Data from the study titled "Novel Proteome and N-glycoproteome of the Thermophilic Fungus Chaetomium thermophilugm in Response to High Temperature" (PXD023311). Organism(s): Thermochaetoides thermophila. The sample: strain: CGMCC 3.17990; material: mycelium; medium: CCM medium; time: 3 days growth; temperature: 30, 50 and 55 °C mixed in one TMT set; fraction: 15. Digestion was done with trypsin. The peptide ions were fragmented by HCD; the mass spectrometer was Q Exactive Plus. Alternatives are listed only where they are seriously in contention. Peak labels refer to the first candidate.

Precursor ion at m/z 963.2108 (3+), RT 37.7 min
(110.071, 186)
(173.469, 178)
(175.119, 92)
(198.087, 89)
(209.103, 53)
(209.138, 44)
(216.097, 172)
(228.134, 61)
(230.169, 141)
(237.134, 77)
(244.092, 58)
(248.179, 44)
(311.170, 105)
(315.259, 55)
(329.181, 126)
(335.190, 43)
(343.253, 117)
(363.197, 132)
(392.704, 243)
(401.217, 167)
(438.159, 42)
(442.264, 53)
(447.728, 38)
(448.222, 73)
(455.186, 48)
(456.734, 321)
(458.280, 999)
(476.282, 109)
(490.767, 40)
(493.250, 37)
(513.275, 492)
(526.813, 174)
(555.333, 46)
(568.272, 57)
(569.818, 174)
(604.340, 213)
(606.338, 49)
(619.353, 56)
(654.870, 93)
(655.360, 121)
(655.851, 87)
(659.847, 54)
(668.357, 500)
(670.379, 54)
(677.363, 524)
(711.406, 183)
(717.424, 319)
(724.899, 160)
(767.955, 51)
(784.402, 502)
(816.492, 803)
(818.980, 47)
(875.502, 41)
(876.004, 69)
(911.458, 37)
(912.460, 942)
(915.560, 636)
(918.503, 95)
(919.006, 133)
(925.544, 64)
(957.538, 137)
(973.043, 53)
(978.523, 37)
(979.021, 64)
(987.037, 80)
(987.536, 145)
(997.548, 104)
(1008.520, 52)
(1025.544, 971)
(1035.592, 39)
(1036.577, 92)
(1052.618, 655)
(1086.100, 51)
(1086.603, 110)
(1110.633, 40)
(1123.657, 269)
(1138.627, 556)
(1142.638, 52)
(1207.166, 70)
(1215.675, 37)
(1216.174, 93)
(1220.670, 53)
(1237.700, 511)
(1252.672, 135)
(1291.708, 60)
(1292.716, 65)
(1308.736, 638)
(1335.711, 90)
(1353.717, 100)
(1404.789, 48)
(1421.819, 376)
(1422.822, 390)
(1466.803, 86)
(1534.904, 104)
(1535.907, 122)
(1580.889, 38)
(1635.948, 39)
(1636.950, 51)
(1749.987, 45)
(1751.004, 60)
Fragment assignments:
y1 +R: 175.119
y3 +ST: 363.197
y4 +L: 476.282
y5 +Q: 604.340
y6 +L: 717.424
y7 +V: 816.492
y8 +V: 915.560
y9 +H: 1052.618
y9++: 526.813
y10 +A: 1123.657
y11 +N: 1237.700
y11++: 619.353
y12 +A: 1308.736
y12++: 654.870
y13 +L: 1421.819
y14 +L: 1534.904
y14++: 767.955
y15 +T: 1635.948
y16 +N: 1749.987
y16++: 875.502
y22++: 1215.675
b1 +[+229.1629]-L: 343.253
b2 +D: 458.280
b3 +P: 555.333
b5 +ND: 784.402
b6 +Q: 912.460
b7 +L: 1025.544
b8 +I: 1138.627
b9 +N: 1252.672
b10 +T: 1353.717
b11 +L: 1466.803
b16++: 987.037
b17++ +V: 1036.577
b18++ +V: 1086.100
b19++ +L: 1142.638
y9-NH3: 1035.592
y11-NH3: 1220.670
y12-NH3: 1291.708
y13-NH3: 1404.789
y22-NH3++: 1207.166
b7-NH3: 1008.520
b10-H2O: 1335.711
b16-NH3++: 978.523
a1: 315.259
a7: 997.548
a8: 1110.633
precursor-NH3+++: 957.538
int NT-H2O: 198.087
int AH: 209.103
int HV-CO: 209.138
int NT: 216.097
int IN: 228.134
int HV: 237.134
int DQ: 244.092
int INT-H2O: 311.170
int INT: 329.181
int LINT: 442.264
int PNDQ: 455.186
int PNDQL: 568.272
Imm-H: 110.071
tag ion: 230.169
y16++ isotope: 876.004
b16-NH3++ isotope: 979.021
b16++ isotope: 987.536
b18++ isotope: 1086.603
y22++ isotope: 1216.174
y12-NH3 isotope: 1292.716
y13 isotope: 1422.822
y14 isotope: 1535.907
y15 isotope: 1636.950
y16 isotope: 1751.004
Interpretation: [+229.1629]-LDPNDQLINTLLANAHVVLQLSTR
Estimated confidence: 99%
Theoretical neutral mass: 2886.6130 Da | Bond coverage: 21 of 23 | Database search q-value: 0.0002 | From protein: Trehalose synthase-like protein (CTHT_0019540, G0S338) | Species: Chaetomium thermophilum | Observed mass: 2886.611 Da